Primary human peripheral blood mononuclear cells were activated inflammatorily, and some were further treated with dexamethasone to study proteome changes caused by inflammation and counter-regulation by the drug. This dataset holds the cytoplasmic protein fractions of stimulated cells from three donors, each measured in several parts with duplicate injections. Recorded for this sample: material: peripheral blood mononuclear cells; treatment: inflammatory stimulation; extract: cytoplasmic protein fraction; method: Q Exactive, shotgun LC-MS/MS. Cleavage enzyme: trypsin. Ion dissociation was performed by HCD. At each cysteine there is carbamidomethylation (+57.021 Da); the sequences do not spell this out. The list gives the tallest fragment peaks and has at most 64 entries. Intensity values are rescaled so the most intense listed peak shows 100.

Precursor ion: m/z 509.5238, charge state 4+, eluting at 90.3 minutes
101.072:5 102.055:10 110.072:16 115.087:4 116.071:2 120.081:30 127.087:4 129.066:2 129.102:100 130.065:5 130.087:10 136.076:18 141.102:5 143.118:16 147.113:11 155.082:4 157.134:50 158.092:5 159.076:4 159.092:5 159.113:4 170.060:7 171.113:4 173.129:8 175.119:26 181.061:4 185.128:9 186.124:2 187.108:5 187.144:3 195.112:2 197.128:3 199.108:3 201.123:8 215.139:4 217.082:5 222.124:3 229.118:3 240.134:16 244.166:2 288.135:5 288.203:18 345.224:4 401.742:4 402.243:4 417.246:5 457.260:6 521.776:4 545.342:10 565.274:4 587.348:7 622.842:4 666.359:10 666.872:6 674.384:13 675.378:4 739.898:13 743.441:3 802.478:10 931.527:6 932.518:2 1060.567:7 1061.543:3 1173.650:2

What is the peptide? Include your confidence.
AIDEKFSALEEKEKELR (99%)

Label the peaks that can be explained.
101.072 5 n/a
102.055 10 E immonium
110.072 16 n/a
115.087 4 n/a
116.071 2 n/a
120.081 30 F immonium
127.087 4 n/a
129.066 2 n/a
129.102 100 n/a
130.065 5 n/a
130.087 10 n/a
136.076 18 n/a
141.102 5 n/a
143.118 16 n/a
147.113 11 n/a
155.082 4 n/a
157.134 50 a2
158.092 5 y1-NH3
159.076 4 n/a
159.092 5 n/a
159.113 4 n/a
170.060 7 n/a
171.113 4 n/a
173.129 8 n/a
175.119 26 y1
181.061 4 n/a
185.128 9 b2
186.124 2 n/a
187.108 5 n/a
187.144 3 n/a
195.112 2 n/a
197.128 3 n/a
199.108 3 n/a
201.123 8 n/a
215.139 4 n/a
217.082 5 n/a
222.124 3 n/a
229.118 3 n/a
240.134 16 n/a
244.166 2 n/a
288.135 5 n/a
288.203 18 y2
345.224 4 n/a
401.742 4 y6 2+
402.243 4 y6 2+ isotope
417.246 5 y3
457.260 6 y7-H2O 2+
521.776 4 y8-H2O 2+
545.342 10 y4
565.274 4 n/a
587.348 7 n/a
622.842 4 y10 2+
666.359 10 y11 2+
666.872 6 n/a
674.384 13 y5
675.378 4 n/a
739.898 13 y12 2+
743.441 3 n/a
802.478 10 y6
931.527 6 y7
932.518 2 n/a
1060.567 7 y8
1061.543 3 n/a
1173.650 2 y9

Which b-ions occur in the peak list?
b2.

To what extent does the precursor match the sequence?
Compared with the calculated m/z (509.5231), the error amounts to +1.4 ppm.

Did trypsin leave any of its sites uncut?
missed=3; after K5, K12 and K14.